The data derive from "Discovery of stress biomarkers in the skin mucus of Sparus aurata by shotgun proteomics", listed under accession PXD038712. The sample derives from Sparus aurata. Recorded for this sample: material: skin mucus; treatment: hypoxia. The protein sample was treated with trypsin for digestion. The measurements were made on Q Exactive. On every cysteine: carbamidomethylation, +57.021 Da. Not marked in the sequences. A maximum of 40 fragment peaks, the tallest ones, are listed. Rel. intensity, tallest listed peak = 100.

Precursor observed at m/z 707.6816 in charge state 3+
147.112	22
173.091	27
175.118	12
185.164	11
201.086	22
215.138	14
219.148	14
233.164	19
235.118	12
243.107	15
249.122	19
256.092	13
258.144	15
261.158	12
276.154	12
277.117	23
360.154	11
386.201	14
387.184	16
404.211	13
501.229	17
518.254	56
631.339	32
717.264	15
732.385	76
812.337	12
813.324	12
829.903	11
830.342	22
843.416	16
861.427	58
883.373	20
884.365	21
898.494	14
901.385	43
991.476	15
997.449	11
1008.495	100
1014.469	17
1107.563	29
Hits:
#1 AEDNADTLALVFETLNQEK (prob. 0.99)
Mods: none
Molecular formula: C91H145N23O35
Explained intensity: 86%
Bonds covered: 13 of 18
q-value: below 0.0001
Protein match: DNA sliding clamp PCNA (PCNA, A0A0E3EKM2)
Species: Sparus aurata
Order taken from the database: A1-E2, D3-T7
Identified fragments: 147.112 (y(1)), 276.154 (y(2)), 404.211 (y(3)), 518.254 (y(4)), 631.339 (y(5)), 732.385 (y(6)), 861.427 (y(7)), 1008.495 (y(8)), 1107.563 (y(9)), 201.086 (b(2)), 717.264 (b(7)), 830.342 (b(8)), 901.385 (b(9)), 1014.469 (b(10)), 258.144 (y(2)-H2O), 386.201 (y(3)-H2O), 387.184 (y(3)-NH3), 501.229 (y(4)-NH3), 843.416 (y(7)-H2O), 991.476 (y(8)-NH3), 812.337 (b(8)-H2O), 813.324 (b(8)-NH3), 883.373 (b(9)-H2O), 884.365 (b(9)-NH3), 997.449 (b(10)-NH3), 173.091 (a(2)), 215.138 (int. TL), 243.107 (int. NQ), 249.122 (int. FE-CO), 277.117 (int. FE)